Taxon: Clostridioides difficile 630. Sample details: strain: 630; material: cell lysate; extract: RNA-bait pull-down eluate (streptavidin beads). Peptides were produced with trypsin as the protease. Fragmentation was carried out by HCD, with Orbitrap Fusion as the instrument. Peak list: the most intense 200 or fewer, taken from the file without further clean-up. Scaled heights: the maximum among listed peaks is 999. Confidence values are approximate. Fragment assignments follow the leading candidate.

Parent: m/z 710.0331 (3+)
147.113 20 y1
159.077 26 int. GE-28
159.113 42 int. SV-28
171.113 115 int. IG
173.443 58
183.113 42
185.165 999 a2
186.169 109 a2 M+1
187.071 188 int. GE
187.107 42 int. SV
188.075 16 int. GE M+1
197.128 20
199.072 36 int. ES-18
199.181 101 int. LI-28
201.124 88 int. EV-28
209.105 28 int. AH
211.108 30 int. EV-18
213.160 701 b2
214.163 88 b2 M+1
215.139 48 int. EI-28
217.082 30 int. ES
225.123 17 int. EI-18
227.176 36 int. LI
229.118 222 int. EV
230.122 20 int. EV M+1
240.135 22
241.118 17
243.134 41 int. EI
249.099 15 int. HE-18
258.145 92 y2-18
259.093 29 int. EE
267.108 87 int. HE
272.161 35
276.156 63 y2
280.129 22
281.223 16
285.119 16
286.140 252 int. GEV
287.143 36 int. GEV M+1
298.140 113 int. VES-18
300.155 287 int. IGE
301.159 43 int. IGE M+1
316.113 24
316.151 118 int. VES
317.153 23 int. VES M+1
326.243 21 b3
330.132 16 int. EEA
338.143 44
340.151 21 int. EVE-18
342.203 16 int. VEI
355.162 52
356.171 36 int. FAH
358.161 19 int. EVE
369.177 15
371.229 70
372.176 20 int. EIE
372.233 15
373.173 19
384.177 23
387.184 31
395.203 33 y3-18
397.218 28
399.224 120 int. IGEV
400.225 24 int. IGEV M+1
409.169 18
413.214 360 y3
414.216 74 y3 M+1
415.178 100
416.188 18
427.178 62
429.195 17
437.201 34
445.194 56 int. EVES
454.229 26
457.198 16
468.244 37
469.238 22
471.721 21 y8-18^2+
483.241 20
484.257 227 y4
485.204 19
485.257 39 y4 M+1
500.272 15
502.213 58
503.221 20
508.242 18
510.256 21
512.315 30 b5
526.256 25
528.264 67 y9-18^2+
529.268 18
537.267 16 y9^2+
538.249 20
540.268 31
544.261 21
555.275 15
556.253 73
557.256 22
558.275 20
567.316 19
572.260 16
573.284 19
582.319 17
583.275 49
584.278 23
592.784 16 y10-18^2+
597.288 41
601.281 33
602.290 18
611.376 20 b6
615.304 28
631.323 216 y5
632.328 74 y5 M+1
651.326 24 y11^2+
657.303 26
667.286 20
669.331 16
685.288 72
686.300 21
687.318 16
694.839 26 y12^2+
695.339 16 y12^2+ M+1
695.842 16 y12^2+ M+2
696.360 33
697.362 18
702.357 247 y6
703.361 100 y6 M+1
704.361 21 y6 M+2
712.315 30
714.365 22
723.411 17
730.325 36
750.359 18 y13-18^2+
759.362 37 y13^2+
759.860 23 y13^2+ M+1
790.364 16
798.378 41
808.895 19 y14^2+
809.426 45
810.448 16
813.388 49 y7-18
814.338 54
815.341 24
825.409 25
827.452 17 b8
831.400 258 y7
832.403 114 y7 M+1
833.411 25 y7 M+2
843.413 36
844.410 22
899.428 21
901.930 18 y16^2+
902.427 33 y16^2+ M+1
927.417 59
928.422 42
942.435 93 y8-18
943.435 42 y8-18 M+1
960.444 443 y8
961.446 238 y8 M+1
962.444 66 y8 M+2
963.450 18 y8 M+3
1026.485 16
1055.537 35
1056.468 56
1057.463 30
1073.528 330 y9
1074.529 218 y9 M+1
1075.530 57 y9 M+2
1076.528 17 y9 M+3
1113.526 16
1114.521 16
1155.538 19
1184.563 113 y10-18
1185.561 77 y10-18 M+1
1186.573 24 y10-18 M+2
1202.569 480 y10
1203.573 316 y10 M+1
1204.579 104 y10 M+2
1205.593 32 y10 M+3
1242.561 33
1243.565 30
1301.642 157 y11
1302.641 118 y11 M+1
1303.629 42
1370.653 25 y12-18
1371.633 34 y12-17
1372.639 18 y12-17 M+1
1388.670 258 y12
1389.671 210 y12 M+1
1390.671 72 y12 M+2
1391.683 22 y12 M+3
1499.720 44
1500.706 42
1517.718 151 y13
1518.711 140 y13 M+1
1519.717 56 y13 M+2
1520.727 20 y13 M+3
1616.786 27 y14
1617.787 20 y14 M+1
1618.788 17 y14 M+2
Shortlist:
1. VLIGEVESVEIEEAFAHEK 99%
Mods: none
Share of listed intensity explained: 80%
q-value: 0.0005
From protein: Aldehyde-alcohol dehydrogenase (adhE1, Q184F6)
Protein positions: 321-339
Species: Clostridioides difficile
Measured neutral mass: 2127.077 Da
Residues the ladder does not order: V1-L2, G4-E5